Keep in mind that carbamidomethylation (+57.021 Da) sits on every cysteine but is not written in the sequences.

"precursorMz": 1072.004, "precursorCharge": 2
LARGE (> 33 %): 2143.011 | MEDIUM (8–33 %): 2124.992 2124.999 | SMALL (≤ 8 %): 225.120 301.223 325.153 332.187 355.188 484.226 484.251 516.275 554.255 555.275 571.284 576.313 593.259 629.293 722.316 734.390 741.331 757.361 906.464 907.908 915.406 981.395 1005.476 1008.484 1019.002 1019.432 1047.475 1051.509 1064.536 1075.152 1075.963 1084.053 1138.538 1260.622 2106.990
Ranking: {"QLQNSWFTSTTDGTMLGQK": "tentative, 45%", "QIQNSWFTSTTDGTMLGQK": "tentative, 45%"}
I/L variants: identical fragment masses.
Measured neutral mass: 2141.993 Da
Fragment matches under the best match:
225.120 → b2-NH3
332.187 → y3
484.251 → b4
554.255 → b5-NH3
571.284 → b5
576.313 → y5
734.390 → y7
757.361 → b6
1005.476 → b8
1051.509 → y10
1138.538 → y11
2143.011 → p

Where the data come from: Peptides were produced with trypsin as the protease.